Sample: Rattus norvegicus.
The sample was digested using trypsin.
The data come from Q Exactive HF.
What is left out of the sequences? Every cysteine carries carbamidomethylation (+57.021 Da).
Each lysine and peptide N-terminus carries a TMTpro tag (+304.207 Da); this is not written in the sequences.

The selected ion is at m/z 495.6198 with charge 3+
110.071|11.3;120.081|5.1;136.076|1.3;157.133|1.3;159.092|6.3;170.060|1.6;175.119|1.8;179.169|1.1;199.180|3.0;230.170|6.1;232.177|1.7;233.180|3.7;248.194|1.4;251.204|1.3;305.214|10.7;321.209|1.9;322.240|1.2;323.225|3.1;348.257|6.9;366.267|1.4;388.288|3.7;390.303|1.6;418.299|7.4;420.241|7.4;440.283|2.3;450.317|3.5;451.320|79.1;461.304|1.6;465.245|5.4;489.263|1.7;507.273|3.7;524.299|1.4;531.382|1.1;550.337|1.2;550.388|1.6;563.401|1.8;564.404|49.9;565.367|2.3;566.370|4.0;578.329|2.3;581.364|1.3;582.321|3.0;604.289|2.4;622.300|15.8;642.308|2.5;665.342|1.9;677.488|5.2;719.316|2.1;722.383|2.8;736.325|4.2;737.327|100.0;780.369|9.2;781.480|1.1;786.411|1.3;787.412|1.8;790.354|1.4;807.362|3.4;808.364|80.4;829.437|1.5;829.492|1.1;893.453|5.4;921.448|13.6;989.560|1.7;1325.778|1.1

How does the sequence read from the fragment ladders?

The precursor appears at m/z 495.6198 with charge 3+; its neutral mass is 1483.838 Da.

y-ion ladder, read starting at the C-terminus, from H2O plus a proton (19.018):
y1 451.320: +432.302 = K(+304.21)
y2 564.404: +113.084 = L/I
y3 677.488: +113.084 = L/I
From the final y ion to the full peptide (MH+): 807.36 = an unassigned stretch

The b-ion series, read from the N-terminus, with a start of 1.007 (one proton):
b1 420.241: +419.234 = D with the terminal +304.21
b2 507.273: +87.032 = S
b3 622.300: +115.027 = D
b4 737.327: +115.027 = D
b5 808.364: +71.037 = A
b6 921.448: +113.084 = L/I
MH+ - H2O - last b ion: 545.39 = a mass that would fit K(+304.21) + L/I

Match = DSDDALLK, mass (calc.) = 1483.838 Da. These steps cannot tell L from I.

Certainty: secure, 99%
Assignments: b4 = 737.327 | b5 = 808.364 | y1 = 451.320 | y2 = 564.404 | b3 = 622.300 | b6 = 921.448 | tag ion = 305.214 | a5 = 780.369 | b1 = 420.241 | a6 = 893.453 | y3 = 677.488 | b2 = 507.273 | b3-H2O = 604.289 | b4-H2O = 719.316 | b2-H2O = 489.263 | y7-H2O++ = 524.299 | b5-H2O = 790.354